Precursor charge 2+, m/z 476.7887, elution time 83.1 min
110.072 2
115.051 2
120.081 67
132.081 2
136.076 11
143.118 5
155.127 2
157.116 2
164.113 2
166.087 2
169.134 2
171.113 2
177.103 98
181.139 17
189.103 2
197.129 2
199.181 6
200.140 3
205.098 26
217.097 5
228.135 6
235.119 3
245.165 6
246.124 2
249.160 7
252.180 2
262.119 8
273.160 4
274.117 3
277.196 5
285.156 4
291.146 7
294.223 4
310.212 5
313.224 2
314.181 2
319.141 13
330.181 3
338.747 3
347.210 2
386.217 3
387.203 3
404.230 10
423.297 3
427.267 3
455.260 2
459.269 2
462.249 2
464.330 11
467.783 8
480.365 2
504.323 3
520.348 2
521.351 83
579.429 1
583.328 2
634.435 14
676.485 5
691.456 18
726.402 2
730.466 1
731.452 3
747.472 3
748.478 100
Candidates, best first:
1. GFGGIGGILR(+6.02) 0.99
Formula: C37[13C]6H71N13O11; Monoisotopic mass: 951.5597 Da; Precursor mass error: +3.3 ppm; Matched intensity: 80%; Cleavages seen: 7 of 9; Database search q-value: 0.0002; From protein: Eukaryotic peptide chain release factor subunit 1 (ETF1, P62495); Protein's organism: Homo sapiens; Measured neutral mass: 951.563 Da; Order not shown by the fragments: G1-F2, G7-I8
Ions assigned: y8 = 748.478, a2 = 177.103, y5 = 521.351, Imm-F = 120.081, b2 = 205.098, y7 = 691.456, y1 = 181.139, y6 = 634.435, b4 = 319.141, y4 = 464.330, b3 = 262.119, parent-H2O 2+ = 467.783, a4 = 291.146, int GGI = 228.135, y2-NH3 = 277.196, int GI-CO = 143.118, int GGIG = 285.156, y2 = 294.223, y5-NH3 = 504.323, y8-NH3 = 731.452, y1-NH3 = 164.113, int GG = 115.051, int GI = 171.113

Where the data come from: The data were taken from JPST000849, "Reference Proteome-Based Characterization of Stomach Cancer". Taxonomy: Homo sapiens. Proteins were subjected to digestion with trypsin. Peptides were fragmented with HCD and the spectra were recorded on Q Exactive.